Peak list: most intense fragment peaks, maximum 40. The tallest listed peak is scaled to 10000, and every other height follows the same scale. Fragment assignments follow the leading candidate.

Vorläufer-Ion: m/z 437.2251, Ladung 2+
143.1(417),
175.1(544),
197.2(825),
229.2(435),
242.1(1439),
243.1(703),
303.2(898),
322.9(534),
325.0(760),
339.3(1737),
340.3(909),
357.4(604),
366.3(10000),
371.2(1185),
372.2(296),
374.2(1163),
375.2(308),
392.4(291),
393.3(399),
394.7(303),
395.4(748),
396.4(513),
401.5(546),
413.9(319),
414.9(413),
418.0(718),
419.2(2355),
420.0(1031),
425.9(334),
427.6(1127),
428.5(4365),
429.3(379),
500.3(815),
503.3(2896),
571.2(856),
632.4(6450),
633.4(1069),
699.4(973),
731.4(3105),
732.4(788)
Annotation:
- 175.1: y1 +R
- 303.2: y2 +Q
- 374.2: y3 +A
- 503.3: y4 +E
- 632.4: y5 +E
- 731.4: y6 +V
- 366.3: y6++
- 143.1: b2 +AA
- 242.1: b3 +V
- 371.2: b4 +E
- 500.3: b5 +E
- 571.2: b6 +A
- 699.4: b7 +Q
- 428.5: precursor-H2O++
- 372.2: b4 M+1
- 375.2: y3 M+1
- 633.4: y5 M+1
- 732.4: y6 M+1
Candidate peptides:
- AAVEEAQR	0.99
Mods: none
Elemental formula: C35H60N12O14
Theoretical neutral mass: 872.4352 Da
Mass error: +0.5 ppm
Intensity explained: 70%
Residues whose order the peaks leave open: none

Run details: Metaproteomics of a methanogenic limonene-degrading enrichment culture containing Methanosaeta and the Omnitrophica (OP3) epibiont Candidatus Velamenicoccus archaeovorus, to study its predatory metabolism. Two replicate cultures were split by differential centrifugation into three cell fractions (10kS cells, 100S aggregates, 100S cells), each separated by SDS-PAGE into 10 gel slices. Proteolytic enzyme: trypsin. Spectra were acquired by CID fragmentation; the instrument was LTQ Orbitrap Velos. Low-resolution MS/MS; allow 0.5 m/z on fragment masses.